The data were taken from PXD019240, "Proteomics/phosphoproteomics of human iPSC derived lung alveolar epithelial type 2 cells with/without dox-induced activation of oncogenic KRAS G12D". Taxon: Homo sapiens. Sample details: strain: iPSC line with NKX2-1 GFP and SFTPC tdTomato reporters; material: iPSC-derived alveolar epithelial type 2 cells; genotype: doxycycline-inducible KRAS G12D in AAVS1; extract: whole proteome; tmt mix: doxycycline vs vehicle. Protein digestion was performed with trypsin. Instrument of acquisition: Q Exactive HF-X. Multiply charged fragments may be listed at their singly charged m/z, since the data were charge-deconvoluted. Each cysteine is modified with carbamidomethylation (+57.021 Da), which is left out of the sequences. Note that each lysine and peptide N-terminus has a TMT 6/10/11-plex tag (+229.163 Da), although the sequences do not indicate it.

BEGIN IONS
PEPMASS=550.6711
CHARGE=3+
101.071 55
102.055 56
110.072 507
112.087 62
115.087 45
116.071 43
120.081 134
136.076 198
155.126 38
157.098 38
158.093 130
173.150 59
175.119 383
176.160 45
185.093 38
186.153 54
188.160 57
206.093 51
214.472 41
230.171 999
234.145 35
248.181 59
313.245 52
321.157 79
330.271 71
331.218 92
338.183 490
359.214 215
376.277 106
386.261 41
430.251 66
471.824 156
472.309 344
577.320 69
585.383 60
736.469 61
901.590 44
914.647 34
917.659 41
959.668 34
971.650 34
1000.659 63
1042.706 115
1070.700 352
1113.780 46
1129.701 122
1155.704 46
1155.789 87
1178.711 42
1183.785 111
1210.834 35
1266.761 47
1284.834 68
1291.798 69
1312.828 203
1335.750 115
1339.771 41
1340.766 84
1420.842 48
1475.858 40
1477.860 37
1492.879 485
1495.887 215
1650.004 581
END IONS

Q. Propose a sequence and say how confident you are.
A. EILKQIEYR (confident, 99%)

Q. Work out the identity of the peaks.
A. 175.119 = y1 | 338.183 = y2 | 1178.711 = y7 | 1291.798 = y8 | 359.214 = b1 | 585.383 = b3 | 471.824 = b4++ | 1070.700 = b5 | 1183.785 = b6 | 1312.828 = b7 | 158.093 = y1-NH3 | 321.157 = y2-NH3 | 331.218 = a1 | 1042.706 = a5 | 1155.789 = a6 | 1284.834 = a7 | 1650.004 = precursor | 101.071 = Q immonium | 102.055 = E immonium | 112.087 = R-NH3 immonium | 136.076 = Y immonium | 230.171 = intact tag

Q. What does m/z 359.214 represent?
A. Assignment for m/z 359.214: b1, i.e. the first residue (E), charge 1+.

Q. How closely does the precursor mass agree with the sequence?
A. Using the theoretical m/z of 550.6712, one obtains an error of -0.2 ppm.